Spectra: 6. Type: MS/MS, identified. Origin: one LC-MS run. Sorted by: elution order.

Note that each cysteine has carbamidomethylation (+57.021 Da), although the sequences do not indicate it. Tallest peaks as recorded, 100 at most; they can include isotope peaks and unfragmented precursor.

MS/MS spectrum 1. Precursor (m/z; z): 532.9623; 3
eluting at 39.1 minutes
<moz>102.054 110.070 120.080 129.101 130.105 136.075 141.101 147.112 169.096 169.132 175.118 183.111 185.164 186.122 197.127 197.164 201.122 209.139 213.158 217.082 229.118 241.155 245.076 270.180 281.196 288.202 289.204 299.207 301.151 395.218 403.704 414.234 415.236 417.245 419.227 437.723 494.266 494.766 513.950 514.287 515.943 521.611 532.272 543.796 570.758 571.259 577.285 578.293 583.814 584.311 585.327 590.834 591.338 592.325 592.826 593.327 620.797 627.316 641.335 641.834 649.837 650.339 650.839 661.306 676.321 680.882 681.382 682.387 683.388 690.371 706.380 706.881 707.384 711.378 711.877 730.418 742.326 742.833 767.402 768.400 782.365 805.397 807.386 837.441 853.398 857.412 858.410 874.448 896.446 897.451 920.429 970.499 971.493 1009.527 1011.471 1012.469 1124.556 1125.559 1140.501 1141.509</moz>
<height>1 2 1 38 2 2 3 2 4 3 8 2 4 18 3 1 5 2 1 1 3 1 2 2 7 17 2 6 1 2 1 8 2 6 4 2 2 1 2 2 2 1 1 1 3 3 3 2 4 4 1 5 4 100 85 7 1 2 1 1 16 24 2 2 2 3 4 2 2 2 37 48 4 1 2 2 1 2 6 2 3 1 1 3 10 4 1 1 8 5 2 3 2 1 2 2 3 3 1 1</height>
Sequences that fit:
* GKLDPVIGREDEIR (0.99)
Molecular formula: C68H117N21O23; Monoisotopic mass: 1595.8631 Da; From protein: Heat shock protein 101, putative (TGME49_257990, S8GLC5)
Labelled peaks: y1 175.118, y2 288.202, y3 417.245, y5 661.306, y7 874.448, y7^2 437.723, y8^2 494.266, y9^2 543.796, y10^2 592.325, y11^2 649.837, y12^2 706.380, y13^3 513.950, b2 186.122, b3 299.207, b4 414.234, b13^2 711.877, y7-NH3 857.412, y8-NH3 970.499, y10-NH3^2 583.814, y11-NH3^2 641.335, b2-NH3 169.096, b3-H2O 281.196, b3-H2O^2 141.101, int. PV-CO 169.132, int. VI-CO 185.164, int. PV 197.127, int. LD-CO 201.122, int. VI 213.158, int. ED-CO 217.082, int. LD 229.118, int. ED 245.076, int. VIG 270.180, imm(E) 102.054, y2+i 289.204, b4+i 415.236, y8^2+i 494.766, y13^3+i 514.287, y10-NH3^2+i 584.311, y10^2+i 592.826, y10^2+2i 593.327, y11-NH3^2+i 641.834, y11^2+i 650.339, y11^2+2i 650.839, y12^2+i 706.881, y12^2+2i 707.384, y7-NH3+i 858.410

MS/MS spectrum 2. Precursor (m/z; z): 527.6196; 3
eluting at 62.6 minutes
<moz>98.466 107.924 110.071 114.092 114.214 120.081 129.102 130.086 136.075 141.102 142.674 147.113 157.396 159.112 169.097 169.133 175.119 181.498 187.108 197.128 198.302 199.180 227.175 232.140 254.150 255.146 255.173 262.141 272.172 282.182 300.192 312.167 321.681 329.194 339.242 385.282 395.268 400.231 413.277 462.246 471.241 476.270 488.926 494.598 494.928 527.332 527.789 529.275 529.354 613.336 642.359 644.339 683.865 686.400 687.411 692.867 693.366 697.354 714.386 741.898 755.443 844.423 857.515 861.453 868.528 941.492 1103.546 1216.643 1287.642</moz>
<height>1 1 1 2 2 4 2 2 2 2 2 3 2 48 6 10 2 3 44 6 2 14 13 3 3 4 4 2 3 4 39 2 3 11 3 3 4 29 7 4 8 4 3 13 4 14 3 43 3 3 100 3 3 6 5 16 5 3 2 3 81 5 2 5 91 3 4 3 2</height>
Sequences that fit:
* VPPAINQFTHTLDK (0.90)
Molecular formula: C72H113N19O21; Monoisotopic mass: 1579.8358 Da; From protein: 60S ribosomal protein L7a (RPL7A, A0A125YW75)
Labelled peaks: y1 147.113, y2 262.141, y4 476.270, y5 613.336, y6 714.386, y7 861.453, y9 1103.546, y10 1216.643, y11^2 644.339, y12^2 692.867, y12^3 462.246, y13^3 494.598, b2 197.128, y1-H2O 129.102, y1-NH3 130.086, y6-NH3 697.354, y7-NH3 844.423, y12-H2O^2 683.865, a2 169.133, imm(H) 110.071, imm(F) 120.081, y13^3+i 494.928, y12^2+i 693.366

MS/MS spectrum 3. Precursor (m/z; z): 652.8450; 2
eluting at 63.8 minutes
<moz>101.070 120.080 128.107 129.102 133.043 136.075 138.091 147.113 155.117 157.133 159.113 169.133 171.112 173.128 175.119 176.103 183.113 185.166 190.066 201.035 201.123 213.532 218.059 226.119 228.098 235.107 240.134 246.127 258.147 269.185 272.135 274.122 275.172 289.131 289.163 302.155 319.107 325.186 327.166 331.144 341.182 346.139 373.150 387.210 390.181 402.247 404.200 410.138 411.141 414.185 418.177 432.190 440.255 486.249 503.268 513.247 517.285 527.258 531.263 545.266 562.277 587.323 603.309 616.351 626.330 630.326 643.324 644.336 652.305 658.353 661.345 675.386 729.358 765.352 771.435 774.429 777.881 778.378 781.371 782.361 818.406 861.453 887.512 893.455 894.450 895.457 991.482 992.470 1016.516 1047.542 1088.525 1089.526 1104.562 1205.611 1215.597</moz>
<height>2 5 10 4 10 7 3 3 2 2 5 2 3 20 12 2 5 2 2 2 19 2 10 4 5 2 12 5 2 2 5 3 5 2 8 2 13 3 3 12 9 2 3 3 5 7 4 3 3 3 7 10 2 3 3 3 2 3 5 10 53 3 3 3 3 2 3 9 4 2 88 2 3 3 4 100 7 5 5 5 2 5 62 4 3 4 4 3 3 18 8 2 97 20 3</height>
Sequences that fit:
* VTGCLLVCINR (0.99)
Molecular formula: C54H97N17O16S2; Monoisotopic mass: 1303.6741 Da; From protein: rRNA pseudouridine synthase (TGME49_214210, A0A125YRK1)
Labelled peaks: y1 175.119, y2 289.163, y3 402.247, y4 562.277, y5 661.345, y6 774.429, y7 887.512, y8 1047.542, y9 1104.562, y10 1205.611, y10^2 603.309, b2 201.123, b3 258.147, b4 418.177, b5 531.263, b6 644.336, y2-NH3 272.135, b2-H2O 183.113, b3-H2O 240.134, b5-H2O 513.247, b6-H2O 626.330, a2 173.128, a4 390.181, a5 503.268, a6 616.351, int. GC-CO 190.066, int. GC 218.059, int. CL-CO 246.127, int. CL 274.122, int. TGC 319.107, int. GCL 331.144, int. TGCL 432.190, imm(C(cam)) 133.043

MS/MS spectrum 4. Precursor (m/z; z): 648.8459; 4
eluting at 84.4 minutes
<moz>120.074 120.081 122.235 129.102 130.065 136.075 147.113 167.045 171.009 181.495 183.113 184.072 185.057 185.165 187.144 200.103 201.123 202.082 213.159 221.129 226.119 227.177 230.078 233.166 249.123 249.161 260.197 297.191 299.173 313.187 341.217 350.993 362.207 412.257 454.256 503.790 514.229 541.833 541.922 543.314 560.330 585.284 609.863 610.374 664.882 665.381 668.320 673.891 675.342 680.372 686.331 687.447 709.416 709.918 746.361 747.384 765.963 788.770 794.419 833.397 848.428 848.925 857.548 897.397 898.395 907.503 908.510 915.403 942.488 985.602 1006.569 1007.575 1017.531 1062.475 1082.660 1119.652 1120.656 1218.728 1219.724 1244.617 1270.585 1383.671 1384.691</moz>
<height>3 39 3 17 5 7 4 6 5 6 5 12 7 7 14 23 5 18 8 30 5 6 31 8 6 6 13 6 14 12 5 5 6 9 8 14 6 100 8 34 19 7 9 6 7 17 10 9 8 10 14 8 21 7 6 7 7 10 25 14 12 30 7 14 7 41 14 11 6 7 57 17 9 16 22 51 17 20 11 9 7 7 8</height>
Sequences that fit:
* NDPAKGCATFLAQVIVLNHPGEIK (0.99)
Molecular formula: C115H186N32O34S; Monoisotopic mass: 2591.3530 Da; From protein: Elongation factor 1-alpha (TGME49_286420, A0A125YKL3)
Labelled peaks: y1 147.113, y2 260.197, y5 543.314, y6 680.372, y7 794.419, y8 907.503, y8^2 454.256, y9 1006.569, y9^2 503.790, y10 1119.652, y10^2 560.330, y11 1218.728, y11^2 609.863, y12^2 673.891, y13^2 709.416, y14^2 765.963, b2 230.078, b9 915.403, b10 1062.475, y1-H2O 129.102, y12-H2O^2 664.882, y12-NH3^2 665.381, b9-H2O 897.397, a2 202.082, int. VI-CO 185.165, int. AQ 200.103, int. VI 213.159, int. TF-CO 221.129, int. TF 249.123, int. PAK 297.191, int. AQV 299.173, int. LAQ 313.187, int. QVI 341.217, int. LAQV 412.257, int. PAKGCA 585.284, imm(F) 120.081, y13^2+i 709.918, b9-H2O+i 898.395, y8+i 908.510, y9+i 1007.575, y10+i 1120.656, y11+i 1219.724
Apparently also in the isolation window: TLPGAGLLLVSAGK, charge 2, m/z 648.90; its peaks: y4 362.207, y9 857.548, y11 985.602, y12 1082.660

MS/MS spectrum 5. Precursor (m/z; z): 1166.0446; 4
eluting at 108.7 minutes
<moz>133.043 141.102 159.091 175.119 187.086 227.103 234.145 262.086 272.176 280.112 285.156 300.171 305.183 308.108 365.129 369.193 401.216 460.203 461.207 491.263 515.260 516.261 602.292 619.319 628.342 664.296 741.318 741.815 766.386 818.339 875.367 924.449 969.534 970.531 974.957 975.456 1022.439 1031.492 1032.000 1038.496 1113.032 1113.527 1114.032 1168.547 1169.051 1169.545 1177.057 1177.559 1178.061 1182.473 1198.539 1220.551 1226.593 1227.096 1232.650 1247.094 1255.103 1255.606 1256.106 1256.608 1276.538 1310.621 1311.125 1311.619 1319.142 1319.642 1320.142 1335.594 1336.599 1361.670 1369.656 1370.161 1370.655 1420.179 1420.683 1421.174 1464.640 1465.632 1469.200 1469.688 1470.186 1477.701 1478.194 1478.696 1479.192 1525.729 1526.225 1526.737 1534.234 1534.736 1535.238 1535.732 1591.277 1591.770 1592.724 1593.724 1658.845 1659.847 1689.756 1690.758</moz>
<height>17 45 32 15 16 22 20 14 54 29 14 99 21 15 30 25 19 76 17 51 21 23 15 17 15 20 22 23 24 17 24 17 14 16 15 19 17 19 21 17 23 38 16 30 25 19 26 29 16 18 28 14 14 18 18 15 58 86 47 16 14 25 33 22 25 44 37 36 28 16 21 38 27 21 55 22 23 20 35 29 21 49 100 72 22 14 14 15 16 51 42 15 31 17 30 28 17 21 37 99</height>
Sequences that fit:
* IWCFGPETTGANM[Oxidation]LIDTTQGVQYLNEIKEHCNSAFQWASK (0.99)
Molecular formula: C205H306N54O65S3; Monoisotopic mass: 4660.1461 Da; From protein: Translation elongation factor 2 family protein, putative (TGME49_205470, S8F5K7)
Labelled peaks: y2 234.145, y3 305.183, y4 491.263, y5 619.319, y6 766.386, y8 924.449, y9 1038.496, y10 1198.539, y11 1335.594, y12 1464.640, y13 1592.724, y16^2 974.957, y17^2 1031.492, y18^2 1113.032, y19^2 1177.057, y20^2 1226.593, y21^2 1255.103, y22^2 1319.142, y23^2 1369.656, y24^2 1420.179, y25^2 1477.701, y26^2 1534.234, b2 300.171, b3 460.203, b5 664.296, b11 1220.551, y5-NH3 602.292, y19-NH3^2 1168.547, y22-NH3^2 1310.621, y25-NH3^2 1469.200, y26-NH3^2 1525.729, b15-NH3 1690.758, a2 272.176, int. PE 227.103, int. NM[Oxidation] 262.086, int. CF-CO 280.112, int. QGV 285.156, int. CF 308.108, int. CFG 365.129, imm(C(cam)) 133.043, imm(W) 159.091, b3+i 461.207, y16^2+i 975.456, y17^2+i 1032.000, y18^2+i 1113.527, y18^2+2i 1114.032, y19-NH3^2+i 1169.051, y19-NH3^2+2i 1169.545, y19^2+i 1177.559, y19^2+2i 1178.061, y20^2+i 1227.096, y21^2+i 1255.606, y21^2+2i 1256.106, y21^2+3i 1256.608, y22-NH3^2+i 1311.125, y22-NH3^2+2i 1311.619, y22^2+i 1319.642, y22^2+2i 1320.142, y11+i 1336.599, y23^2+i 1370.161, y23^2+2i 1370.655, y24^2+i 1420.683, y24^2+2i 1421.174, y12+i 1465.632, y25^2+i 1478.194, y25^2+2i 1478.696, y25^2+3i 1479.192, y26-NH3^2+i 1526.225, y26-NH3^2+2i 1526.737, y26^2+i 1534.736, y26^2+2i 1535.238, y26^2+3i 1535.732, y13+i 1593.724

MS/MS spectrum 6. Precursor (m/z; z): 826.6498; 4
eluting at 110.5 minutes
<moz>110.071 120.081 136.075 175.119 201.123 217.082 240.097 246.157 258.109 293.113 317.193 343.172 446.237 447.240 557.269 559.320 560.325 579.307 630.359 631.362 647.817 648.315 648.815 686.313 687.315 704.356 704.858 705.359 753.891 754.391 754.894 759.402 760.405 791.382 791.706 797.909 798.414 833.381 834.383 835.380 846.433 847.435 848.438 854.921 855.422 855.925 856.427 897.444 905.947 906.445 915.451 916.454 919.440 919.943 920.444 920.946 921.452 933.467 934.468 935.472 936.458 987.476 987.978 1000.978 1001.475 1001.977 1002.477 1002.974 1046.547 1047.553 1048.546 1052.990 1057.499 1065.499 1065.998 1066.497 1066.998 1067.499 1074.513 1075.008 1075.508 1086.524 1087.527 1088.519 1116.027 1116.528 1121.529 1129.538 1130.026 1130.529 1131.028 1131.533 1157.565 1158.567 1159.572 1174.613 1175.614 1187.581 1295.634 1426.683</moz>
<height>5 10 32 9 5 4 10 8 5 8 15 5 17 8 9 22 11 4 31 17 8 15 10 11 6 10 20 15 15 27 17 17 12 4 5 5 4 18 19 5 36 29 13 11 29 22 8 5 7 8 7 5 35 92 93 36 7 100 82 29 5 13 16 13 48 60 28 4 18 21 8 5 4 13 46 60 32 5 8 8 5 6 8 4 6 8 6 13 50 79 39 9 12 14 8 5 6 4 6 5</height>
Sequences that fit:
* RADVDEFPGVAHLVSDEYEQISSEALEAAR (0.99)
Molecular formula: C142H219N39O52; Monoisotopic mass: 3302.5691 Da; From protein: Ribosomal protein RPL10 (RPL10, A0A125YSQ4)
Labelled peaks: y1 175.119, y2 246.157, y3 317.193, y4 446.237, y5 559.320, y6 630.359, y7 759.402, y8 846.433, y9 933.467, y10 1046.547, y11 1174.613, b3 343.172, b5 557.269, b6 686.313, b7 833.381, b10 1086.524, b11 1157.565, b12^2 647.817, b13^2 704.356, b14^2 753.891, b16^2 854.921, b17^2 919.440, b18^2 1000.978, b19^2 1065.499, y9-H2O 915.451, int. IS 201.123, int. SE 217.082, int. EQ-H2O 240.097, int. EQ 258.109, int. EY 293.113, imm(H) 110.071, imm(F) 120.081, imm(Y) 136.075, y4+i 447.240, y5+i 560.325, y6+i 631.362, b6+i 687.315, b14^2+i 754.391, b14^2+2i 754.894, y7+i 760.405, b7+i 834.383, b7+2i 835.380, y8+i 847.435, y8+2i 848.438, y9-H2O+i 916.454, y9+i 934.468, y9+2i 935.472, y10+i 1047.553, b11+i 1158.567, b11+2i 1159.572, y11+i 1175.614

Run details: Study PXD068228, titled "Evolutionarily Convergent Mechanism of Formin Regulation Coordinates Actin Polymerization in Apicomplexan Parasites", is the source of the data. The biological source of the sample is Toxoplasma gondii ME49. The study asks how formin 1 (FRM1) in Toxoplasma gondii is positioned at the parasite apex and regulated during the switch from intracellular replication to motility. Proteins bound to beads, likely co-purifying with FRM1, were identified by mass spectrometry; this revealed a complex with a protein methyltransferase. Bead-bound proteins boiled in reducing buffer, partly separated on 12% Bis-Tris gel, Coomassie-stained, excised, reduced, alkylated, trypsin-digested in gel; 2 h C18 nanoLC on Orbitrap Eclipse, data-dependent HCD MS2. Conditions of this sample: strain: ME49; extract: in-gel tryptic digest. Digest: trypsin. Acquisition was done on Orbitrap Eclipse.